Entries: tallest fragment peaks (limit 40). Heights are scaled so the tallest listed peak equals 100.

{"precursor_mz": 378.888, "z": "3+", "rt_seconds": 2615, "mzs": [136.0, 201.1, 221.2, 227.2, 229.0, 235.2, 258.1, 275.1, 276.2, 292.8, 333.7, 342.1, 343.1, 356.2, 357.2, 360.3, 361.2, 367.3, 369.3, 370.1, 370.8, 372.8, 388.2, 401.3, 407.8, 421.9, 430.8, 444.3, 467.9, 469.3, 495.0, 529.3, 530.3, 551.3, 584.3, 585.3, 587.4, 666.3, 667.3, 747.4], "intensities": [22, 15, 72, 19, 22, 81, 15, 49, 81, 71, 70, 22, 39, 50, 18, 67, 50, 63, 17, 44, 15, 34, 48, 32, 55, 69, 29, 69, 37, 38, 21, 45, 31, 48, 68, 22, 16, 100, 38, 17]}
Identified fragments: 136.0 is imm. Y, 235.2 is b_4 2+, 258.1 is y_2-NH3, 275.1 is y_2, 276.2 is y_4 2+, 292.8 is b_5 2+, 333.7 is y_5 2+, 356.2 is b_3, 372.8 is precursor-H2O 3+, 388.2 is y_3, 430.8 is b_7 2+, 469.3 is b_4, 495.0 is b_8 2+ or y_8-H2O 2+, 551.3 is y_4, 584.3 is b_5, 585.3 is b_5 iso1, 666.3 is y_5, 667.3 is y_5 iso1, 747.4 is b_6
Peptide: KNLIDYIQK [high, 99%]
Cleavages seen: 5 of 8; Precursor neutral mass: 1133.642 Da

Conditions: Enzyme: trypsin. Dissociation method: CID. Fragment masses are of low resolution, good to about 0.5 m/z.